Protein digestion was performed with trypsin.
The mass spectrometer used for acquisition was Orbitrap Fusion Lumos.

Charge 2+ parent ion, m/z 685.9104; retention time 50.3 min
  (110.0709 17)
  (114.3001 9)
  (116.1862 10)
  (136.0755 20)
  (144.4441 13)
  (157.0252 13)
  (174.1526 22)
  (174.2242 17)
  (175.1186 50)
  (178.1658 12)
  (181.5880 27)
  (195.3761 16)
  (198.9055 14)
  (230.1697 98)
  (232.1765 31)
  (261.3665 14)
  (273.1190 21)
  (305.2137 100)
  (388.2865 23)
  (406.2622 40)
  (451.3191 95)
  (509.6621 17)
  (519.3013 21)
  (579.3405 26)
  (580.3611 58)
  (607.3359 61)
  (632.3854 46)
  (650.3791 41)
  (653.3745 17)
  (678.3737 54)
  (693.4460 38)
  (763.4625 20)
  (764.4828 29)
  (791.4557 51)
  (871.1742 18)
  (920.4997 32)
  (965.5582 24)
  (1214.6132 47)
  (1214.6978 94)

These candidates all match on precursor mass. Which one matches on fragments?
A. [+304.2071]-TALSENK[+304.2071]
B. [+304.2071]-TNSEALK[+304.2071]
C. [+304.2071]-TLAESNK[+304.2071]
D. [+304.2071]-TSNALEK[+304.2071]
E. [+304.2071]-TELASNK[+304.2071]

D, peptide [+304.2071]-TSNALEK[+304.2071]. How many b and y ions does each candidate match? 4 for A, 6 for B, 4 for C, 10 for D and 4 for E.

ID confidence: 0.99
Peak annotations:
273.1190 internal SNA
305.2137 intact tag
406.2622 b1
451.3191 y1
579.3405 a3
580.3611 y2
607.3359 b3
650.3791 a4
678.3737 b4
693.4460 y3
763.4625 a5
764.4828 y4
791.4557 b5
920.4997 b6
965.5582 y6